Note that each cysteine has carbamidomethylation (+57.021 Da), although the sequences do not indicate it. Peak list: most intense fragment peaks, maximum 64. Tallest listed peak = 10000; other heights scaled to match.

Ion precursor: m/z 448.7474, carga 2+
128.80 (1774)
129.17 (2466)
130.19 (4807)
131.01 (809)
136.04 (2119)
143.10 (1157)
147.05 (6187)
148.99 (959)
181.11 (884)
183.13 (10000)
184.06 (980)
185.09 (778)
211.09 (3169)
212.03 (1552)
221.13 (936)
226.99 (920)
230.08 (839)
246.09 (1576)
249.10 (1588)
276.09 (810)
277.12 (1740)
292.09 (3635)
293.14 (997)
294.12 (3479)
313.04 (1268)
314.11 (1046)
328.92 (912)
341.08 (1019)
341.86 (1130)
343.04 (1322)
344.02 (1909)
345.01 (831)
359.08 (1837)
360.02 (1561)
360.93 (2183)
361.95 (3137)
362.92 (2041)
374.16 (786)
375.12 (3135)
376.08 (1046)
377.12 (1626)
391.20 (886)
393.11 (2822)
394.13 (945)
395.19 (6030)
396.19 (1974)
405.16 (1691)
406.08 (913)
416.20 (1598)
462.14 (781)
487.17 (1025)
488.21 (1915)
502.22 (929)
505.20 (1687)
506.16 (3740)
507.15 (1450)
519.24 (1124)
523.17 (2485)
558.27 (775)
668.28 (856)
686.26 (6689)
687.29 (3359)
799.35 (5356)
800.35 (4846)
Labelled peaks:
- 147.05: y_1+ +K
- 294.12: y_2+ +F
- 395.19: y_3+ +T
- 523.17: y_4+ +Q
- 686.26: y_5+ +Y
- 799.35: y_6+ +L
- 211.09: b_2+ +PL
- 374.16: b_3+ +Y
- 502.22: b_4+ +Q
- 276.09: y_2-H2O+
- 277.12: y_2-NH3+
- 377.12: y_3-H2O+
- 505.20: y_4-H2O+
- 668.28: y_5-H2O+
- 183.13: a_2+
- 136.04: Imm-Y
- 396.19: y_3+ iso1
- 687.29: y_5+ iso1
First choice: PLYQTFK
ID confidence: 0.99
Other possibilities: n/a
Chemical formula: C44H65N9O11 | Error: -0.1 ppm | Intensity explained: 44% | Backbone bonds with an ion: 6 of 6 | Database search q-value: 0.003 | Precursor neutral mass: 895.480 Da | Stretches of unproven order: none

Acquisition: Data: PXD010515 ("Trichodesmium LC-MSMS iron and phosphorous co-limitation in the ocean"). In terms of species, the sample is from Trichodesmium erythraeum IMS101. Recorded for this sample: strain: IMS101. Digest: trypsin. Which instrument? Orbitrap Fusion. Fragments were measured at unit resolution, so match them within 0.5 m/z.